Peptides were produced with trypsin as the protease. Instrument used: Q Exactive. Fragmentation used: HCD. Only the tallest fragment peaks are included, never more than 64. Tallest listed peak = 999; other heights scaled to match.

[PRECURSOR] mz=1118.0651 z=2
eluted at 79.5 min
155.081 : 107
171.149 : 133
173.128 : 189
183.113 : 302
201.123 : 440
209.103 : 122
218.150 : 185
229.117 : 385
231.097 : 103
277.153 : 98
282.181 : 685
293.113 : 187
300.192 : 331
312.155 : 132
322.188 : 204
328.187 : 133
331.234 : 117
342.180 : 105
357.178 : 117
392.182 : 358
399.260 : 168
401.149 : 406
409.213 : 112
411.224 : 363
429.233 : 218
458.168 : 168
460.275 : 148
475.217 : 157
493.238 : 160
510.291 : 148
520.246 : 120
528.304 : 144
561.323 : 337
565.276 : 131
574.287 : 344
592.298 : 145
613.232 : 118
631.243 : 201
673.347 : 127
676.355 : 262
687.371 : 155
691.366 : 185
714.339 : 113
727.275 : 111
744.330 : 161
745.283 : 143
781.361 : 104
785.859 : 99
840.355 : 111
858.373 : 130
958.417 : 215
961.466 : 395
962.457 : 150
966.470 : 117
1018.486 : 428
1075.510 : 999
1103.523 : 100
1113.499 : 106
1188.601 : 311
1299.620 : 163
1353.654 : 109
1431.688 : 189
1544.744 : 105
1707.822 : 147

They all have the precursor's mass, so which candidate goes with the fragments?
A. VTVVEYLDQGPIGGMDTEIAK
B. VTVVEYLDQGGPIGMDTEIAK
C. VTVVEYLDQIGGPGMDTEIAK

Pick C, VTVVEYLDQIGGPGMDTEIAK.

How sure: 0.99
Fragment annotation: {"y2 +AK": 218.150, "y3 +I": 331.234, "y4 +E": 460.275, "y5 +T": 561.323, "y6 +D": 676.355, "y9 +PGM": 961.466, "y10 +G": 1018.486, "y11 +G": 1075.510, "y12 +I": 1188.601, "y14 +DQ": 1431.688, "y16 +YL": 1707.822, "b2 +VT": 201.123, "b3 +V": 300.192, "b4 +V": 399.260, "b5 +E": 528.304, "b6 +Y": 691.366, "y13-NH3": 1299.620, "b2-H2O": 183.113, "b3-H2O": 282.181, "b5-H2O": 510.291, "a2": 173.128, "GP internal": 155.081, "VE internal": 229.117, "TE internal": 231.097, "YL internal": 277.153, "EY internal": 293.113, "VVE internal": 328.187, "LDQ internal": 357.178, "VEY internal": 392.182, "PGMD internal": 401.149, "TVVE internal": 429.233, "PGMDTE internal": 631.243}